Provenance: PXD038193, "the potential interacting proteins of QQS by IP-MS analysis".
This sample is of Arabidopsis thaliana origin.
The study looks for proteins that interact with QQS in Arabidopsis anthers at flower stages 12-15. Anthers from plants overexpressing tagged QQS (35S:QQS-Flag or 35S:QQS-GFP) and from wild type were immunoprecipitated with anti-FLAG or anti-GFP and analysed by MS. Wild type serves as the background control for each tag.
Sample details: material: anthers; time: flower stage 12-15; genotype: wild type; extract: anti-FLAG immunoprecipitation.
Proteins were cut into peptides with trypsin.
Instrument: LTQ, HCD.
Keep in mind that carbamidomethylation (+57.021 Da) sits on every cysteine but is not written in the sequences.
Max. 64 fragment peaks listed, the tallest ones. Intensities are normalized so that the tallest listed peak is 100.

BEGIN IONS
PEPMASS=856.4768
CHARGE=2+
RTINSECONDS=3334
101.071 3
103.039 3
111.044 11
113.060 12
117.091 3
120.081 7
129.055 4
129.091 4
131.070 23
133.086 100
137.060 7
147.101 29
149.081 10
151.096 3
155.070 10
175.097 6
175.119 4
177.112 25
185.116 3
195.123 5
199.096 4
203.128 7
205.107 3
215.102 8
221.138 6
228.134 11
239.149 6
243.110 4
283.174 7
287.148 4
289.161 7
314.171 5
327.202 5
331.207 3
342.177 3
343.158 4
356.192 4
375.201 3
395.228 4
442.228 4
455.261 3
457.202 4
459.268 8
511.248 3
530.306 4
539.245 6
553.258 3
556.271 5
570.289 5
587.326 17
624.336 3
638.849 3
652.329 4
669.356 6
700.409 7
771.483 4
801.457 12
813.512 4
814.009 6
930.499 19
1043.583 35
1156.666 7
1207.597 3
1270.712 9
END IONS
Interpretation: VDVQNIIETLGAGLGGR, probability 0.90
Mods: none
Molecular formula: C73H126N22O25
Backbone bonds with an ion: 13 of 16
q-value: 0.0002
Peak labels:
m/z 175.119: y1 +R
m/z 289.161: y3 +GG
m/z 459.268: y5 +GL
m/z 530.306: y6 +A
m/z 587.326: y7 +G
m/z 700.409: y8 +L
m/z 801.457: y9 +T
m/z 930.499: y10 +E
m/z 1043.583: y11 +I
m/z 1156.666: y12 +I
m/z 1270.712: y13 +N
m/z 215.102: b2 +VD
m/z 314.171: b3 +V
m/z 442.228: b4 +Q
m/z 556.271: b5 +N
m/z 669.356: b6 +I
m/z 539.245: b5-NH3
m/z 652.329: b6-NH3
m/z 228.134: int GLG
m/z 342.177: int VQN
m/z 343.158: int DVQ
m/z 356.192: int QNI
m/z 455.261: int VQNI
m/z 457.202: int DVQN
m/z 101.071: imm. Q